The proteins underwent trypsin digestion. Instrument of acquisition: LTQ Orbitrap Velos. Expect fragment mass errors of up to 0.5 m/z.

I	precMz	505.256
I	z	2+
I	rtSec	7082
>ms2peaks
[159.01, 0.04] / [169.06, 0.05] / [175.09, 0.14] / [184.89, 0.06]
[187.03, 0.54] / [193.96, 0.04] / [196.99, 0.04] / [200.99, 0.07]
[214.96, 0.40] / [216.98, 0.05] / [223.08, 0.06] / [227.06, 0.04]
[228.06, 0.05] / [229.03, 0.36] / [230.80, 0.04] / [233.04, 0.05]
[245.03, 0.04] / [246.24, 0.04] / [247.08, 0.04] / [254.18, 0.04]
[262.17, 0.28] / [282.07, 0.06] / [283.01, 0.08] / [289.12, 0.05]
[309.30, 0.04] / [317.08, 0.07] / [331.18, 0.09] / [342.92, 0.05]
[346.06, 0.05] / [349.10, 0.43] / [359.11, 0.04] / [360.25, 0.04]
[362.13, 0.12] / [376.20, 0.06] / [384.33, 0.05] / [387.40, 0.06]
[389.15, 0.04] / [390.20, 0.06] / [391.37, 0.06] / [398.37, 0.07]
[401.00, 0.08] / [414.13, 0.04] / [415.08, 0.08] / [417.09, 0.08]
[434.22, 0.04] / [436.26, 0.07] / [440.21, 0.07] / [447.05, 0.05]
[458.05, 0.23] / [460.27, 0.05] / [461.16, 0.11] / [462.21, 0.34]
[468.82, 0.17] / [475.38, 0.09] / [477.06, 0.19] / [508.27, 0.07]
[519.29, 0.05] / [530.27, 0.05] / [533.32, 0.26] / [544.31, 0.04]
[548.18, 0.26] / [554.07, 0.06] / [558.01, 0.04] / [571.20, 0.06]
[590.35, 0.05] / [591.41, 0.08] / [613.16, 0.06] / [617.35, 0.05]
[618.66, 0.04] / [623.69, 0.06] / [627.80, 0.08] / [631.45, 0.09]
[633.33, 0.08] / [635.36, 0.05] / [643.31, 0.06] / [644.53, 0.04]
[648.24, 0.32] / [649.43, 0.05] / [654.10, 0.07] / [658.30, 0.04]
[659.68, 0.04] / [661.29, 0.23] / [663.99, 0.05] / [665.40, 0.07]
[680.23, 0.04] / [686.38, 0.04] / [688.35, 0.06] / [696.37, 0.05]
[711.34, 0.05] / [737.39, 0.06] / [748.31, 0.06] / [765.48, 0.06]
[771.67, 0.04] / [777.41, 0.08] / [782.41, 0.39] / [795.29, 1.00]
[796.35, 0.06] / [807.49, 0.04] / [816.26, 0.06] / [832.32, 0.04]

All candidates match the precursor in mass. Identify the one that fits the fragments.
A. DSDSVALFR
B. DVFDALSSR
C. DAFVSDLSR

Option B.

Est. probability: 99%
Peak labels: 175.09: y1 | 187.03: a2 | 214.96: b2 | 245.03: y2-NH3 | 262.17: y2 | 331.18: y3-H2O | 349.10: y3 | 362.13: b3 | 462.21: y4 | 477.06: b4 | 530.27: b5-H2O | 533.32: y5 | 548.18: b5 | 643.31: b6-H2O | 648.24: y6 | 649.43: y6 isotope | 661.29: b6 | 748.31: b7 | 777.41: y7-H2O | 795.29: y7 | 796.35: y7 isotope